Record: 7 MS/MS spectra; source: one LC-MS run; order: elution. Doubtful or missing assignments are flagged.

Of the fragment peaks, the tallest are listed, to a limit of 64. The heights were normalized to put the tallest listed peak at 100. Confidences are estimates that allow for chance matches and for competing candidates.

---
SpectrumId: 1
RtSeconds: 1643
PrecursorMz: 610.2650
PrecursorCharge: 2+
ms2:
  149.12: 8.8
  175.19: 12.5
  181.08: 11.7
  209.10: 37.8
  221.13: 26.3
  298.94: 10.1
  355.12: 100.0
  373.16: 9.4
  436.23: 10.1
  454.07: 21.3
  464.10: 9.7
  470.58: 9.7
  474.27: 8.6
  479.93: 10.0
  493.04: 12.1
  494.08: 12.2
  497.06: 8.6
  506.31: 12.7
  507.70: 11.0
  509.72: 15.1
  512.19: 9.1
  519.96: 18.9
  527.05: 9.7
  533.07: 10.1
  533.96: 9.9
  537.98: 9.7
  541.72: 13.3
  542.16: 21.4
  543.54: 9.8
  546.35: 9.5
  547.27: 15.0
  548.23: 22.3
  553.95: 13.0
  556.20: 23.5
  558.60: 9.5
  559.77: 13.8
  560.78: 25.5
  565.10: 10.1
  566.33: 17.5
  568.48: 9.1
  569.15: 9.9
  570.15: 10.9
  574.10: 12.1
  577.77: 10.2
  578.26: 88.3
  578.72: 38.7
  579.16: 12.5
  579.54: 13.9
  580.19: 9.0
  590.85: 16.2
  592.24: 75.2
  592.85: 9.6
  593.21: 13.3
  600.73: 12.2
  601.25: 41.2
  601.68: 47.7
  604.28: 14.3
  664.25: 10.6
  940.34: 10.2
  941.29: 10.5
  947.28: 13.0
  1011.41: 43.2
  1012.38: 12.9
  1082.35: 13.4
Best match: HAASC[Carbamidomethyl]HPM[Oxidation]HR
Certainty: almost certain, 99%
Runners-up: none close
Elemental formula: C48H74N20O14S2 | Precursor mass error: +1.6 ppm | Bond coverage: 6 of 9 | Protein's organism: Mus musculus
Interpreted peaks:
y1: 175.19
a2: 181.08
b2: 209.10
y8²⁺: 506.31
b5: 527.05
y9²⁺: 541.72
y4: 556.20
p-H2O²⁺: 601.68
b6: 664.25
y7: 940.34
y8: 1011.41
y8 13C: 1012.38
y9: 1082.35

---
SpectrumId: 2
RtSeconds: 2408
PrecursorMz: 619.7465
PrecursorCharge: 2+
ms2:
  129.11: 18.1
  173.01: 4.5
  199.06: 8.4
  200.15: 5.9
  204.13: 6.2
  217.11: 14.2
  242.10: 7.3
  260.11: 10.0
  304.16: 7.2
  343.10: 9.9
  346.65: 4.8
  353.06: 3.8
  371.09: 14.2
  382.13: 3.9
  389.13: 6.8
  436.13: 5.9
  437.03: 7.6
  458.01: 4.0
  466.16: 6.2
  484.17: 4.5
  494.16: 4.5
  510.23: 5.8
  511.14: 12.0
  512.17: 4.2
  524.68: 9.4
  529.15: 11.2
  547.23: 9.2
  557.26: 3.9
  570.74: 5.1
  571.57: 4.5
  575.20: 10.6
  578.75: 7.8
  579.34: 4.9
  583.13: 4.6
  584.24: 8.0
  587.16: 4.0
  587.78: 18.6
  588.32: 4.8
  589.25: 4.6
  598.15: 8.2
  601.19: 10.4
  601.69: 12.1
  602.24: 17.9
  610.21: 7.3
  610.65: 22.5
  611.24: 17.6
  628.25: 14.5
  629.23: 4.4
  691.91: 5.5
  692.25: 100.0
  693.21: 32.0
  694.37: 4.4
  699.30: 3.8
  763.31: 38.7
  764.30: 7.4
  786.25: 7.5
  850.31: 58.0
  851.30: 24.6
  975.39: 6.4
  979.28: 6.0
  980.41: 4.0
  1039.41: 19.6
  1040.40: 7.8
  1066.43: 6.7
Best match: GDSESAPEM[Oxidation]DGK
Certainty: almost certain, 99%
Runners-up: none close
Elemental formula: C47H75N13O24S | Precursor mass error: +1.3 ppm | Bond coverage: 7 of 11
Interpreted peaks:
y1-H2O: 129.11
b2: 173.01
y2: 204.13
b3-H2O: 242.10
b3: 260.11
y6²⁺: 346.65
b4-H2O: 371.09
y7²⁺: 382.13
b4: 389.13
y4: 466.16
y10-H2O²⁺: 524.68
b6-H2O: 529.15
b6: 547.23
p-H2O²⁺: 610.65
y6: 692.25
y6 13C: 693.21
y7: 763.31
y7 13C: 764.30
y8: 850.31
y8 13C: 851.30
y10: 1066.43

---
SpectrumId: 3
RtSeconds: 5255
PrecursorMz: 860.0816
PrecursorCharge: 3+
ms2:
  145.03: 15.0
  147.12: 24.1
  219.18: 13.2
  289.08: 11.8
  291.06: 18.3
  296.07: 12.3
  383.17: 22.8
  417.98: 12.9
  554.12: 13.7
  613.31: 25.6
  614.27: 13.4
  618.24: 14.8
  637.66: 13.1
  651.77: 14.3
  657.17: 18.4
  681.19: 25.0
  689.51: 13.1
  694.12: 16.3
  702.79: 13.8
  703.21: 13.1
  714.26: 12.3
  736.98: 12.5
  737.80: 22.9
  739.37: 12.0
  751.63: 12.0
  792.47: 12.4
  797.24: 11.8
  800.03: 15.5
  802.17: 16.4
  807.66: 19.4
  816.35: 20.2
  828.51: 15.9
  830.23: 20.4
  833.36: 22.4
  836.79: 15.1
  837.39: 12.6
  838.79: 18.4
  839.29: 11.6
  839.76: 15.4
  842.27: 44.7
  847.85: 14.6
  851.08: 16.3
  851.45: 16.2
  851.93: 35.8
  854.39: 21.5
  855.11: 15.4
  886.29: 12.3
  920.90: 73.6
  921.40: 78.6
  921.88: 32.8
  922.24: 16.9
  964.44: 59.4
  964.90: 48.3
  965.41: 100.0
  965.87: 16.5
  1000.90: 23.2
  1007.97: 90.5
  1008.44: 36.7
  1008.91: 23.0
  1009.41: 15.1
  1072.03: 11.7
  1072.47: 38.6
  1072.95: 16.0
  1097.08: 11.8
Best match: SSGGM[Oxidation]QSSPAAEGLARPQVPSSSAFR
Certainty: highly likely, 90%
Runners-up: none close
Elemental formula: C106H172N34O39S | Precursor mass error: -0.5 ppm | Bond coverage: 7 of 25
Interpreted peaks:
a2: 147.12
b4: 289.08
y14²⁺: 736.98
y16²⁺: 837.39
p-H2O³⁺: 854.39
y18²⁺: 921.40
y19²⁺: 964.44
y20²⁺: 1007.97
y21²⁺: 1072.47

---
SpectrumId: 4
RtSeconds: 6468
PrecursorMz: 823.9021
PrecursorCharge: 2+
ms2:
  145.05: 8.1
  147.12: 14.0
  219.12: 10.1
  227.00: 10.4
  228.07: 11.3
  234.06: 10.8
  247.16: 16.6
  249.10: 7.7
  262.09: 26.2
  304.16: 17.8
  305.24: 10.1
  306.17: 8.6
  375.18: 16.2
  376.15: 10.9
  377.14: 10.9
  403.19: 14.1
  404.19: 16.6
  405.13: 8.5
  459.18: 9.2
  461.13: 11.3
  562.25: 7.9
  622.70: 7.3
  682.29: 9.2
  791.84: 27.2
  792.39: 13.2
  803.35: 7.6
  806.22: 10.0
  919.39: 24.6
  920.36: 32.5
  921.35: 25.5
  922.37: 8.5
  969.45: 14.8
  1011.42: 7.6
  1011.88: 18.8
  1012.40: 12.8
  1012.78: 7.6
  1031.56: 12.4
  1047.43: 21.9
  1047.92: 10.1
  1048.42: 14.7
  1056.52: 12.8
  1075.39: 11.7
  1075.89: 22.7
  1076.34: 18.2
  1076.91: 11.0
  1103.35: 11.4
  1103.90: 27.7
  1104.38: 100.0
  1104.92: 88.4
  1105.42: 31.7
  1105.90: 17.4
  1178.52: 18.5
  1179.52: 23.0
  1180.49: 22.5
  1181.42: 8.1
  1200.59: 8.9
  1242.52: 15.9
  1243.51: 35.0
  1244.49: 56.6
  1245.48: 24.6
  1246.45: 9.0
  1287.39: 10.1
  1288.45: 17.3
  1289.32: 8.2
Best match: MDRGNSLPC[Carbamidomethyl]VLEQK
Certainty: more likely than not, 75%
Runners-up: another sequence or form [less likely, 25%]
Interpreted peaks:
y1: 147.12
a2: 219.12
b2: 247.16
a3: 375.18
b3: 403.19
y3: 404.19
y11²⁺: 622.70
y8-NH3: 969.45
b9: 1031.56
y9-NH3: 1056.52
b11: 1243.51
y11: 1244.49
y11 13C: 1245.48

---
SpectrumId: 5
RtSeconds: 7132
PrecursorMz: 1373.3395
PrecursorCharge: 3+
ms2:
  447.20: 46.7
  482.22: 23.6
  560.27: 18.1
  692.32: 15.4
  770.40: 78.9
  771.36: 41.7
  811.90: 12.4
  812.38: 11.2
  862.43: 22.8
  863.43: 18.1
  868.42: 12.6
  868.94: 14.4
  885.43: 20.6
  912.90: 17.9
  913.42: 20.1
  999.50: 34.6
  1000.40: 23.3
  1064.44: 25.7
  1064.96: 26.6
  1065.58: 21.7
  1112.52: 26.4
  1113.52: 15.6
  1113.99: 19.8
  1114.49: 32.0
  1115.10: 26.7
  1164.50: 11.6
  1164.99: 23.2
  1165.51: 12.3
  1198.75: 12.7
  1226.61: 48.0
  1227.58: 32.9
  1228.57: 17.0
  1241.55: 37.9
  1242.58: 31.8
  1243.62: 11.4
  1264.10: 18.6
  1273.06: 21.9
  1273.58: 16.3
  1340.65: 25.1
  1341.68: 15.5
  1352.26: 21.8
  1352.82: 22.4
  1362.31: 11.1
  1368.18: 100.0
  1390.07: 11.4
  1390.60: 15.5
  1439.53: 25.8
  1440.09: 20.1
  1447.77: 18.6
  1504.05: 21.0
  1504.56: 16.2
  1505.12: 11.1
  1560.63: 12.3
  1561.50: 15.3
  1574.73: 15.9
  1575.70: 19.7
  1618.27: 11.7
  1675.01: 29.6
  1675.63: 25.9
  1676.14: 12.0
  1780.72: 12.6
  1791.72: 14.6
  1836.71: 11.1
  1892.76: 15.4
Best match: RHSTPIGISNYPESTIATSDVTSESM[Oxidation]VEINDPLLGNEK
Certainty: highly likely, 90%
Runners-up: none close
Elemental formula: C174H281N47O66S | Precursor mass error: +4.1 ppm | Bond coverage: 17 of 37
Interpreted peaks:
y4: 447.20
b4: 482.22
y5: 560.27
b6: 692.32
y7: 770.40
y7 13C: 771.36
b8: 862.43
y8-NH3: 868.42
y8: 885.43
b17²⁺: 913.42
y9: 999.50
y9 13C: 1000.40
b20²⁺: 1064.96
y10: 1112.52
y10 13C: 1113.52
b21²⁺: 1114.49
b22²⁺: 1164.99
b11: 1226.61
b11 13C: 1227.58
y11: 1241.55
y11 13C: 1242.58
b24-NH3²⁺ or b24-H2O²⁺: 1264.10
b24²⁺: 1273.06
y12: 1340.65
y12 13C: 1341.68
b27²⁺: 1439.53
b28²⁺: 1504.05
b29²⁺: 1560.63
y14: 1574.73
b31²⁺: 1675.01
b34²⁺: 1836.71

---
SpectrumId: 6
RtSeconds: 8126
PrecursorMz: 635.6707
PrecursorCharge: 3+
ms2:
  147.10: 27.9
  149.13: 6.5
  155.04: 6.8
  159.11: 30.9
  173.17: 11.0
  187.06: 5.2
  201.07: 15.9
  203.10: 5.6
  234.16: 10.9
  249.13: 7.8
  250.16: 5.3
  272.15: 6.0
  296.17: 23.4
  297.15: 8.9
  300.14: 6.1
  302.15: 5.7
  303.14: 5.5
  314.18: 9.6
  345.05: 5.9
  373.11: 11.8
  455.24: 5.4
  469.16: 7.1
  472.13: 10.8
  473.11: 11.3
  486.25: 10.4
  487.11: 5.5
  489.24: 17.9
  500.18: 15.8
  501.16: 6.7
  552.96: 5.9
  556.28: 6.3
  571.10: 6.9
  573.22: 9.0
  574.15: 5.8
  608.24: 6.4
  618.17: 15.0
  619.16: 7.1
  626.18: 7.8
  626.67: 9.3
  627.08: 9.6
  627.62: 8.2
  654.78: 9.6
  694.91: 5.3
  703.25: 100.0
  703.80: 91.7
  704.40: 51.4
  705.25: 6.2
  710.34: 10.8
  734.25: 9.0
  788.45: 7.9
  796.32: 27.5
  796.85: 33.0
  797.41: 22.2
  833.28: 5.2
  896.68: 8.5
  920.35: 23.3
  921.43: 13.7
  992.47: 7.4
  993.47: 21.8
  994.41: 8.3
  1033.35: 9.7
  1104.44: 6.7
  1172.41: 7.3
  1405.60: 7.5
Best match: LSLWPGFAISVSHFESK
Certainty: almost certain, 99%
Runners-up: none close
Elemental formula: C91H133N21O24 | Precursor mass error: +3.7 ppm | Bond coverage: 13 of 16 | Protein's organism: Mus musculus
Interpreted peaks:
y1: 147.10
Imm-W: 159.11
b2: 201.07
y2: 234.16
b3-H2O: 296.17
b3: 314.18
b4: 500.18
b4 13C: 501.16
y10²⁺: 552.96
y11²⁺: 626.67
y12²⁺: 654.78
y13²⁺: 703.25
y6: 734.25
y14²⁺: 796.85
y7: 833.28
y16²⁺: 896.68
y8: 920.35
y8 13C: 921.43
y9: 1033.35
y10: 1104.44
y13: 1405.60

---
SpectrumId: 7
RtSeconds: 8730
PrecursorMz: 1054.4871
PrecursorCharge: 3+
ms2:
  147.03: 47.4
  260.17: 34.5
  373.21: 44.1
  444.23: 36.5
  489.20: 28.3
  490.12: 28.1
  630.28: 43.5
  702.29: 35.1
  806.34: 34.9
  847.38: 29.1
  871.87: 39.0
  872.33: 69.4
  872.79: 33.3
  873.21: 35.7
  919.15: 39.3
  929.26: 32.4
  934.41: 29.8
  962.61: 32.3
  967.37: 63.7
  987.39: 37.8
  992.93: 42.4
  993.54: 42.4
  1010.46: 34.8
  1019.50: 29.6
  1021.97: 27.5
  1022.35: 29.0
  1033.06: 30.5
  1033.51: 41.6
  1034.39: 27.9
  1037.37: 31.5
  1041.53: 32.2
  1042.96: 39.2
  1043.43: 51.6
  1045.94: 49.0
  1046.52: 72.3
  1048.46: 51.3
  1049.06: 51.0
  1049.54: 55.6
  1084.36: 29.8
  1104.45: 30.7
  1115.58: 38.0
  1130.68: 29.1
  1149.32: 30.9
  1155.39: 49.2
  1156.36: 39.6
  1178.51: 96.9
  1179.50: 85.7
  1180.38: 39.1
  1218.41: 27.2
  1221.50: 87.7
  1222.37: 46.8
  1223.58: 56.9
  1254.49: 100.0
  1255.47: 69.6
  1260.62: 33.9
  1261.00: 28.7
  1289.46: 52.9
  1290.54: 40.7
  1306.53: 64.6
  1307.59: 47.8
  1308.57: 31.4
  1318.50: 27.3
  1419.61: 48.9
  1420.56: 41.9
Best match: FGADVTC[Carbamidomethyl]GEM[Oxidation]AVC[Carbamidomethyl]TNLLQGQM[Oxidation]SEWALLK
Certainty: highly likely, 90%
Runners-up: none close
Elemental formula: C134H213N35O45S4 | Precursor mass error: +1.8 ppm | Bond coverage: 12 of 27 | Protein's organism: Mus musculus
Interpreted peaks:
y1: 147.03
y2: 260.17
y3: 373.21
y4: 444.23
y5: 630.28
b15-H2O²⁺: 806.34
b16²⁺: 872.33
b18²⁺: 992.93
y8: 993.54
p-H2O³⁺: 1048.46
b10: 1084.36
b11: 1155.39
b11 13C: 1156.36
y10: 1178.51
y10 13C: 1179.50
b12: 1254.49
b12 13C: 1255.47
y11: 1306.53
y11 13C: 1307.59
y12: 1419.61
y12 13C: 1420.56

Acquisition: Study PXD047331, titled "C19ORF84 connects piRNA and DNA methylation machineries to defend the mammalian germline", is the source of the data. The biological source of the sample is Mus musculus. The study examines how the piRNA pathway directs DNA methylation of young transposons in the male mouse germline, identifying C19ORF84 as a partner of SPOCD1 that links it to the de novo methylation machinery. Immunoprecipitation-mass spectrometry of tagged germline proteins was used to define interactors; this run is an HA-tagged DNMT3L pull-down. The proteins had been digested by trypsin. MS2 spectra: HCD, acquired on Orbitrap Fusion Lumos. Fragments were measured at unit resolution, so match them within 0.5 m/z.